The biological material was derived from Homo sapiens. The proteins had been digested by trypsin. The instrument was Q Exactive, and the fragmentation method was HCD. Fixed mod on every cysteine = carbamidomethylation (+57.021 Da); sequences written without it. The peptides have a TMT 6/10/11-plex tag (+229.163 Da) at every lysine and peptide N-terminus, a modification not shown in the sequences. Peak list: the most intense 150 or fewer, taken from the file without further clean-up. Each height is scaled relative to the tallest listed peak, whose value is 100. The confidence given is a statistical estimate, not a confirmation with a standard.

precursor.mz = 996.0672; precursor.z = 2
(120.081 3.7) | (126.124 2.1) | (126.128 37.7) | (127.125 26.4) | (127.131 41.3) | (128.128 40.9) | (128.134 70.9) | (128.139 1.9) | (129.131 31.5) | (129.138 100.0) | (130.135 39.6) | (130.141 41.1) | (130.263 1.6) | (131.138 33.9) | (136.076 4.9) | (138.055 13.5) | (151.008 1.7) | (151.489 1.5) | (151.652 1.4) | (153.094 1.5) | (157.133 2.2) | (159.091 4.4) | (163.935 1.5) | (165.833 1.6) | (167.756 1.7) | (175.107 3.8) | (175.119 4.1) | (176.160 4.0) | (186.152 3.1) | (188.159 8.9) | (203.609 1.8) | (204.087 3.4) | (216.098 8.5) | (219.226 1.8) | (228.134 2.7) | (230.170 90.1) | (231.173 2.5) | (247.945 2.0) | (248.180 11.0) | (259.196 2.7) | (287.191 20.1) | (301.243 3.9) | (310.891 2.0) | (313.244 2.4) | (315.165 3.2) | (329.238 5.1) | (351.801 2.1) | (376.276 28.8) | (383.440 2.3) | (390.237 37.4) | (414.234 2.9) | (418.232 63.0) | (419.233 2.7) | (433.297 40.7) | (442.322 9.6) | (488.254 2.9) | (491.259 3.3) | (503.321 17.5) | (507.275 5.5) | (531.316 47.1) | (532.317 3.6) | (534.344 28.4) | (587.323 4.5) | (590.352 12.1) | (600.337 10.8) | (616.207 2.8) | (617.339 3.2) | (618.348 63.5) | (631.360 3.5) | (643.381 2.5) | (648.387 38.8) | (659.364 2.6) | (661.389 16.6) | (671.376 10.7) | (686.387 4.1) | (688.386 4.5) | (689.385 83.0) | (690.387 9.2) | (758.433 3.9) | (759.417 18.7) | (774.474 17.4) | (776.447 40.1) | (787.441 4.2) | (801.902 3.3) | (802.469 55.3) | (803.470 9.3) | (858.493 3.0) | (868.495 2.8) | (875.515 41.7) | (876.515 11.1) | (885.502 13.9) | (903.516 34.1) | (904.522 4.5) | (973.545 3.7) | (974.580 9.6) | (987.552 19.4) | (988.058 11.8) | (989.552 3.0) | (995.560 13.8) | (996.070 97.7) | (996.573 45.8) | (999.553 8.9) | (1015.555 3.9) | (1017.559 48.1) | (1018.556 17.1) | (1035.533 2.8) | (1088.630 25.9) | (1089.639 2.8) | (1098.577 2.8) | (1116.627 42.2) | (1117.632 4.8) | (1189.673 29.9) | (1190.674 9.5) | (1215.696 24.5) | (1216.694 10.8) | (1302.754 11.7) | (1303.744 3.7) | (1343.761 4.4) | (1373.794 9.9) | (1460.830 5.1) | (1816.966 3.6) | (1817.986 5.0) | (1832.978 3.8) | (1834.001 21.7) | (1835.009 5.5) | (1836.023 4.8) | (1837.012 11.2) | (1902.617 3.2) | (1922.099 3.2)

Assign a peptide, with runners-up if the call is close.
GMLSAITNVVQNTGK
Assignment confidence: high, 99%

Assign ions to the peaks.
mz,ion
126.124,reporter
126.128,reporter
127.125,reporter
127.131,reporter
128.128,reporter
128.134,reporter
128.139,reporter
129.131,reporter
129.138,reporter
130.135,reporter
130.141,reporter
131.138,reporter
216.098,internal-TN
228.134,internal-VQ
230.170,intact tag
231.173,intact tag isotope
259.196,a1
287.191,b1
315.165,internal-TNV
376.276,y1
390.237,a2
414.234,internal-TNVV
418.232,b2
419.233,b2 isotope
433.297,y2
503.321,a3
531.316,b3
532.317,b3 isotope
534.344,y3
590.352,a4
600.337,b4-18
618.348,b4
631.360,y4-17
648.387,y4
661.389,a5
671.376,b5-18
689.385,b5
690.387,b5 isotope
758.433,y5-18
759.417,y5-17
774.474,a6
776.447,y5
802.469,b6
803.470,b6 isotope
858.493,y6-17
875.515,y6
876.515,y6 isotope
885.502,b7-18
903.516,b7
904.522,b7 isotope
974.580,y7
987.552,precursor-17^2+
988.058,precursor-17^2+ isotope
996.070,precursor^2+
996.573,precursor^2+ isotope
999.553,b8-18
1017.559,b8
1018.556,b8 isotope
1088.630,y8
1089.639,y8 isotope
1116.627,b9
1117.632,b9 isotope
1189.673,y9
1190.674,y9 isotope
1215.696,b10
1216.694,b10 isotope
1302.754,y10
1343.761,b11
1373.794,y11
1460.830,y12

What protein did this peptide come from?
Protein NOXP20 (FAM114A1, Q8IWE2), residues 207 to 221.

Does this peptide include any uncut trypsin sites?
It has none.

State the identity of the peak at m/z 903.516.
The m/z 903.516 peak is b7, meaning the first 7 residues (GMLSAIT), charge 1+.